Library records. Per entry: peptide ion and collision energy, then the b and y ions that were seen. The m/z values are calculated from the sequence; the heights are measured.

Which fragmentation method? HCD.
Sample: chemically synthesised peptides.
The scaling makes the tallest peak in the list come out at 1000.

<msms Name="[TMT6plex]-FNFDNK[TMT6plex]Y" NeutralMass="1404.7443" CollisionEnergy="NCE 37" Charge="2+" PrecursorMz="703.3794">
<productMz>182.081 377.239 491.282 539.339 612.843 638.350 653.382 753.377 768.409 867.420 915.477 1029.520</productMz>
<y>50 390 410 210 170 160 880 1000 270 250 240 420</y>
<assignment>"y1" "b1" "b2" "y2" "b6(2+)" "b3" "y3" "b4" "y4" "b5" "y5" "y6"</assignment>
</msms>

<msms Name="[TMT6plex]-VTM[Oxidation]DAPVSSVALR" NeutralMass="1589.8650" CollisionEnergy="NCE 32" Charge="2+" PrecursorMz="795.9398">
<productMz>175.119 329.239 430.286 692.349 828.494 899.531 959.507 1014.558 1262.641 1303.677</productMz>
<y>333 611 167 333 278 1000 56 167 167 56</y>
<assignment>"y1" "b1" "b2" "b4" "y8" "y9" "b7" "y10" "y12" "b11"</assignment>
</msms>

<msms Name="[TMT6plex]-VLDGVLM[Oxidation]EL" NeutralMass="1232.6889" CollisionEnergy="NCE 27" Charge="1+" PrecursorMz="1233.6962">
<productMz>329.239 408.180 442.323 521.264 557.350 614.371 713.440 792.381 826.524 905.465 973.559 1102.602</productMz>
<y>170 40 210 30 1000 140 700 20 600 80 260 320</y>
<assignment>"b1" "y3" "b2" "y4" "b3" "b4" "b5" "y7" "b6" "y8" "b7" "b8"</assignment>
</msms>

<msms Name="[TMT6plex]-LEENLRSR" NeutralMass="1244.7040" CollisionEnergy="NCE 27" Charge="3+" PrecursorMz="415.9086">
<productMz>175.119 262.151 266.172 323.193 343.254 387.714 452.236 472.297 492.787 536.303 601.339 715.382</productMz>
<y>300 410 140 1000 330 830 190 750 200 220 520 230</y>
<assignment>"y1" "y2" "y4(2+)" "y5(2+)" "b1" "y6(2+)" "y7(2+)" "b2" "b6(2+)" "b7(2+)" "b3" "b4"</assignment>
</msms>

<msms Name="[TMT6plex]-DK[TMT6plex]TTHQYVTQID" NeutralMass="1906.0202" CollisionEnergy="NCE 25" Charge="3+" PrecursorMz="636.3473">
<productMz>134.045 247.129 375.187 476.235 521.308 585.338 666.869 716.403 766.927 830.957</productMz>
<y>43 340 85 170 128 128 255 787 489 1000</y>
<assignment>"y1" "y2" "y3" "y4" "b5(2+)" "b6(2+)" "b7(2+)" "b8(2+)" "b9(2+)" "b10(2+)"</assignment>
</msms>

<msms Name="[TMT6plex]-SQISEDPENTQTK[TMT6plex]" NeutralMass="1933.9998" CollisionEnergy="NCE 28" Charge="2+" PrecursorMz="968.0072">
<productMz>376.276 445.261 558.345 774.419 889.446 1046.568</productMz>
<y>100 100 200 100 1000 700</y>
<assignment>"y1" "b2" "b3" "b5" "b6" "y7"</assignment>
</msms>

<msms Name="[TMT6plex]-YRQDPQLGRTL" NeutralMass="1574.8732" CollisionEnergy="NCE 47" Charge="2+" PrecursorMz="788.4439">
<productMz>132.102 233.150 389.251 393.234 445.240 446.272 509.269 549.335 559.356 594.322 677.393 687.415 784.468 792.420 889.473 1017.531</productMz>
<y>50 110 50 250 50 90 80 300 50 30 110 40 1000 540 50 20</y>
<assignment>"y1" "y2" "y3" "b1" "b5(2+)" "y4" "b6(2+)" "b2" "y5" "b8(2+)" "b3" "y6" "y7" "b4" "b5" "b6"</assignment>
</msms>

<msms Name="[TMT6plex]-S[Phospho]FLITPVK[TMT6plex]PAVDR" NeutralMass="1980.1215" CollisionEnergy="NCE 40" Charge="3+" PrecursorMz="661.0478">
<productMz>175.119 290.146 389.214 397.169 457.785 460.251 507.319 544.237 555.845 557.304 606.369 657.321 662.911 712.920 719.453 770.405 792.987 904.012 914.562 1013.630 1110.683 1211.731 1324.815 1437.899</productMz>
<y>1000 50 30 150 60 20 30 30 440 370 230 130 100 40 60 60 70 20 40 30 200 90 40 10</y>
<assignment>"y1" "y2" "y3" "b1" "y6(2+)" "y4" "y7(2+)" "b2" "y8(2+)" "y5" "y9(2+)" "b3" "y10(2+)" "b8(2+)" "y11(2+)" "b4" "y12(2+)" "b12(2+)" "y6" "y7" "y8" "y9" "y10" "y11"</assignment>
</msms>

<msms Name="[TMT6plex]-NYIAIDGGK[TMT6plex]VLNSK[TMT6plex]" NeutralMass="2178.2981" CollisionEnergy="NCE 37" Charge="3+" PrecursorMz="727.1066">
<productMz>344.213 376.276 463.308 507.276 573.884 577.351 602.395 620.361 630.906 688.419 690.435 691.398 695.908 744.961 745.443 780.480 789.503 801.985 804.482 837.022 859.006 902.522 918.553 919.509 976.530 1033.552 1260.804 1375.831 1559.952</productMz>
<y>367 200 200 467 33 267 67 400 1000 200 267 367 267 167 233 333 133 100 167 200 100 33 167 500 67 33 67 67 33</y>
<assignment>"b1" "y1" "y2" "b2" "y6(2+)" "y3" "y7(2+)" "b3" "y8(2+)" "y9(2+)" "y4" "b4" "b9(2+)" "y10(2+)" "b10(2+)" "y11(2+)" "y5" "b11(2+)" "b5" "y12(2+)" "b12(2+)" "b13(2+)" "y13(2+)" "b6" "b7" "b8" "y8" "y9" "y11"</assignment>
</msms>